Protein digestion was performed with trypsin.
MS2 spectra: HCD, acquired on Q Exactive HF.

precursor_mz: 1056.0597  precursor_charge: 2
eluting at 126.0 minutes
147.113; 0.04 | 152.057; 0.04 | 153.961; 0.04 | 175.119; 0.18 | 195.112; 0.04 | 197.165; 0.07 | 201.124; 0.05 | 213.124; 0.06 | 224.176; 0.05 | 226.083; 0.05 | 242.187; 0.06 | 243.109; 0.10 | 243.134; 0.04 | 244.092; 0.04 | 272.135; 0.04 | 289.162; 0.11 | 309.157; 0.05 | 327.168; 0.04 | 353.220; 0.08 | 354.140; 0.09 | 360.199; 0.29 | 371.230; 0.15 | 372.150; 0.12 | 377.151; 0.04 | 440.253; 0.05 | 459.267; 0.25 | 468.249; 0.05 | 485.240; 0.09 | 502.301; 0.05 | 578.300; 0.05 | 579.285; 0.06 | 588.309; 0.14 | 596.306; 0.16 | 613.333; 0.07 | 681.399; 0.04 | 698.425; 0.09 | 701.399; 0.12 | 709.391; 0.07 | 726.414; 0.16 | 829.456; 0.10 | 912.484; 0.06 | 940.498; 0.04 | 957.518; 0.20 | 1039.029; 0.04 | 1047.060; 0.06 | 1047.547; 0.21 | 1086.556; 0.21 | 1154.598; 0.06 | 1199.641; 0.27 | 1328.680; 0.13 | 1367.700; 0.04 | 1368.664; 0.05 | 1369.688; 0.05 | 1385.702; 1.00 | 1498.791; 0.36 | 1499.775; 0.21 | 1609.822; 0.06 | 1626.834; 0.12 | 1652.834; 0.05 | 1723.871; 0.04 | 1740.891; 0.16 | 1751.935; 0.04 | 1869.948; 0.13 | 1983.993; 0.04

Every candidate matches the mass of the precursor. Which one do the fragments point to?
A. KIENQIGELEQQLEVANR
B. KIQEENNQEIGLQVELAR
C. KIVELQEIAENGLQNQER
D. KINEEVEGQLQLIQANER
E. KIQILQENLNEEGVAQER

A fits best.

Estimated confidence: 0.99
Interpreted peaks: 175.12 y1, 224.18 b2-H2O, 226.08 int EN-H2O, 242.19 b2, 243.11 int NQ, 243.13 int IE, 244.09 int EN, 272.14 y2-NH3, 289.16 y2, 353.22 b3-H2O, 354.14 int ENQ-H2O, 360.20 y3, 371.23 b3, 372.15 int ENQ, 459.27 y4, 468.25 b4-NH3, 485.24 int IENQ, 588.31 y5, 596.31 b5-NH3, 613.33 b5, 698.43 a6, 701.40 y6, 709.39 b6-NH3, 726.41 b6, 829.46 y7, 912.48 b8, 940.50 y8-NH3, 957.52 y8, 1047.06 parent-H2O++, 1047.55 parent-NH3++, 1086.56 y9, 1154.60 b10, 1199.64 y10, 1328.68 y11, 1367.70 y12-H2O, 1368.66 y12-NH3, 1385.70 y12, 1498.79 y13, 1609.82 y14-NH3, 1626.83 y14, 1652.83 b14, 1723.87 y15-NH3, 1740.89 y15, 1751.94 b15, 1869.95 y16